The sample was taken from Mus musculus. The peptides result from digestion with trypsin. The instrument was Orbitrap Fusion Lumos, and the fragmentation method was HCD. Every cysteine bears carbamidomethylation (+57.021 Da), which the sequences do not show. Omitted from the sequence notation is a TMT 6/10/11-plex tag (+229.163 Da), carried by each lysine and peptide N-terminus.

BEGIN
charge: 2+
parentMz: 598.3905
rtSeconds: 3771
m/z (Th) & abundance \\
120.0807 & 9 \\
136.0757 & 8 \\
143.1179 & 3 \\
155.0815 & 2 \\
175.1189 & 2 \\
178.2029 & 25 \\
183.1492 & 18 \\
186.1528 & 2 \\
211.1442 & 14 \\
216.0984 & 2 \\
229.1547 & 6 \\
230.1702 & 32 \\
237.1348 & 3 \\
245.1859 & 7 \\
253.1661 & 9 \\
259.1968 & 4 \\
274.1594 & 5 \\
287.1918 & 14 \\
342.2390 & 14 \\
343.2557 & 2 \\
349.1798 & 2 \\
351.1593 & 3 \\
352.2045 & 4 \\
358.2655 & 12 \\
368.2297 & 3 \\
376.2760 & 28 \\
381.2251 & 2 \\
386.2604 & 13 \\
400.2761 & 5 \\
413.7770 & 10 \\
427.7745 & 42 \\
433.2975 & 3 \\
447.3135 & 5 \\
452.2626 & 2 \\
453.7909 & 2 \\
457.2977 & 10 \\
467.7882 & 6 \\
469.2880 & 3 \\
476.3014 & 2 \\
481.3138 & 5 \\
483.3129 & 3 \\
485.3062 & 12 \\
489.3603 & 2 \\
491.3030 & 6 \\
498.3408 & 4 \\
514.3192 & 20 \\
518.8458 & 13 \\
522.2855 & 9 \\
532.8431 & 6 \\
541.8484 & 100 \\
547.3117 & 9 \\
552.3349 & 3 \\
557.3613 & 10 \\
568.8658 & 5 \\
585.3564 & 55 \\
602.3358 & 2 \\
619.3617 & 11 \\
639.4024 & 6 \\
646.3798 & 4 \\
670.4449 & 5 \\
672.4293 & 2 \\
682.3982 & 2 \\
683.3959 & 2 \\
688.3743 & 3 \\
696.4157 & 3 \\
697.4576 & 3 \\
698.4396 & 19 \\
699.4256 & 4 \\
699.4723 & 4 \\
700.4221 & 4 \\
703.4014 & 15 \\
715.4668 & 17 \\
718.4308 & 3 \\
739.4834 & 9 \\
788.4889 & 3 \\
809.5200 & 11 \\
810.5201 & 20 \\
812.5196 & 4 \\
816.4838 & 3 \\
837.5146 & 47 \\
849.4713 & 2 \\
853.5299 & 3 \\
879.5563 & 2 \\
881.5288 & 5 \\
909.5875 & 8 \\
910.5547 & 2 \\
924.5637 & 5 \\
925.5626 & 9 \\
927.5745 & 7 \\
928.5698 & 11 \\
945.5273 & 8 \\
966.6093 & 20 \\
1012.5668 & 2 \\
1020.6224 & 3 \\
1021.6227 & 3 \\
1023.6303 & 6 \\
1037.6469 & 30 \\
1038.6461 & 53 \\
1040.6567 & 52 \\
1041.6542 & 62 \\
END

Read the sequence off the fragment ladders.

Precursor (2+) at m/z 598.3905: neutral mass 1194.766 Da.

y ions read from the C-terminal end; the starting point is water plus a proton (19.018):
y2 245.1859: +226.1681 = a mass that would fit L/I + L/I
y3 342.2390: +97.0531 = P
y4 498.3408: +156.1018 = R
y(n) 739.4834: +241.1426 = a gap (could be L/I + Q, in either order)
y(n) 810.5201: +71.0367 = A
y(n) 909.5875: +99.0674 = V
MH+ - last y ion: 286.19 = G with the terminal +229.16

b-ion ladder, read starting at the N-terminus, from a single proton (1.007):
b1 287.1918: +286.1845 = G with the terminal +229.16
b2 386.2604: +99.0686 = V
b3 457.2977: +71.0373 = A
b4 514.3192: +57.0215 = G
b5 585.3564: +71.0372 = A
b6 698.4396: +113.0832 = L/I

Sequence with mass gaps: GVAGALRP[gap 226.1681]. Read L as L or I.

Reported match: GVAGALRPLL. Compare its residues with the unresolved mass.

226.1681 = LL (calculated 226.168)
The peptide's calculated mass is 1194.765 Da.

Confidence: very strong
Peak labels: b5 at 585.3564; b7-NH3 at 837.5146; b7^2+ at 427.7745; intact tag at 230.1702; y8 at 810.5201; b4 at 514.3192; b6 at 698.4396; b1 at 287.1918; y3 at 342.2390; b2 at 386.2604; a2 at 358.2655; a5 at 557.3613; b3 at 457.2977; y7 at 739.4834; y9 at 909.5875; y2 at 245.1859; b9^2+ at 532.8431; b8-NH3^2+ at 467.7882; y4-NH3 at 481.3138; a6 at 670.4449; a1 at 259.1968; y4 at 498.3408; b8^2+ at 476.3014